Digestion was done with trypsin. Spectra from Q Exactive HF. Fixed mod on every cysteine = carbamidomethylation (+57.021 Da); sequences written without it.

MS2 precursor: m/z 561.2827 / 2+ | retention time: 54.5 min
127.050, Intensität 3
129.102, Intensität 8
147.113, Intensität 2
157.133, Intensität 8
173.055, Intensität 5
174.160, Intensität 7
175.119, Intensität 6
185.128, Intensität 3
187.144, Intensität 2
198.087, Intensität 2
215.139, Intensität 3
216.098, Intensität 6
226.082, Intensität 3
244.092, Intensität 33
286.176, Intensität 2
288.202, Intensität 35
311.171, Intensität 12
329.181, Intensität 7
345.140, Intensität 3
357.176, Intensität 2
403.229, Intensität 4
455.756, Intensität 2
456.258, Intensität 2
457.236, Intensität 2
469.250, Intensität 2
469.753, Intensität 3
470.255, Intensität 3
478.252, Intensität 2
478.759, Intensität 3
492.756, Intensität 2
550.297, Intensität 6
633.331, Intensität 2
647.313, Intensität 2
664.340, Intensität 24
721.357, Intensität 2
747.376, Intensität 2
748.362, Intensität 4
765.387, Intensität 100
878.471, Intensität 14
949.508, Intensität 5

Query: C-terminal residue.
Arginine (R).

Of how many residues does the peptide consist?
10 residues in total.

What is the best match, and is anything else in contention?
GDAITNFDLR
Conf.: almost certain
Runners-up: nothing close

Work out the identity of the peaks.
y1+ at 175.12 | y2+ at 288.20 | y3+ at 403.23 | y4+ at 550.30 | y5+ at 664.34 | y6+ at 765.39 | y7+ at 878.47 | y8+ at 949.51 | b2+ at 173.06 | b3+ at 244.09 | b4+ at 357.18 | y5-NH3+ at 647.31 | y6-H2O+ at 747.38 | y6-NH3+ at 748.36 | b3-H2O+ at 226.08 | a3+ at 216.10 | a4+ at 329.18 | internal-AI-CO at 157.13 | internal-AI at 185.13 | internal-IT-CO at 187.14 | internal-IT at 215.14 | internal-AIT at 286.18

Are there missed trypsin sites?
No missed sites.

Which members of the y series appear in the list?
y1, y2, y3, y4, y5, y6, y7 and y8.

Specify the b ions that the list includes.
b2, b3 and b4.